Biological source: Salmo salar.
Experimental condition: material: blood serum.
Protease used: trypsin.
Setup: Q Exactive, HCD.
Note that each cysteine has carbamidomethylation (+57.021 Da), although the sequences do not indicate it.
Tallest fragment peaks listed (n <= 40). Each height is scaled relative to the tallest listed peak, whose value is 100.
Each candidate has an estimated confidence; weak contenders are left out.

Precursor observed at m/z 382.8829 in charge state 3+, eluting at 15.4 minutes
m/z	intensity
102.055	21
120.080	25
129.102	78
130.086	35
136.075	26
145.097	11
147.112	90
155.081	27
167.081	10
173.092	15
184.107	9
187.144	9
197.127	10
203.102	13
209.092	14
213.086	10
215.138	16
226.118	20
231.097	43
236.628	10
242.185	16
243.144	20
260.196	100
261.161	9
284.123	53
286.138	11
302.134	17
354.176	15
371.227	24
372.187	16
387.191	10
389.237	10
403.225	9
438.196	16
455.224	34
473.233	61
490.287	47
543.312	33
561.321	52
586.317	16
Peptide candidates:
#1 NKETLATEIK: near certain, 99%
Modifications: none
Monoisotopic mass: 1145.6292 Da
Intensity explained: 86%
Bonds covered: 8 of 9
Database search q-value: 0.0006
Source protein: Glutathione S-transferase A (GSTA, B9EM96)
Protein's organism: Salmo salar
Precursor neutral mass: 1145.627 Da
Peak annotations:
102.055	21	immonium E
120.080	25	none
129.102	78	y1-H2O
130.086	35	y1-NH3
136.075	26	none
145.097	11	int(AT-CO)
147.112	90	y1
155.081	27	int(AT-H2O)
167.081	10	none
173.092	15	int(AT)
184.107	9	none
187.144	9	int(TL-CO)
197.127	10	int(TL-H2O)
203.102	13	int(ET-CO)
209.092	14	none
213.086	10	int(ET-H2O)
215.138	16	int(TL)
226.118	20	b2-NH3
231.097	43	int(ET)
236.628	10	none
242.185	16	y2-H2O
243.144	20	b2
260.196	100	y2
261.161	9	none
284.123	53	int(ATE-H2O)
286.138	11	none
302.134	17	int(ATE)
354.176	15	b3-H2O
371.227	24	y3-H2O
372.187	16	b3
387.191	10	none
389.237	10	y3
403.225	9	none
438.196	16	none
455.224	34	b4-H2O
473.233	61	b4
490.287	47	y4
543.312	33	y5-H2O
561.321	52	y5
586.317	16	b5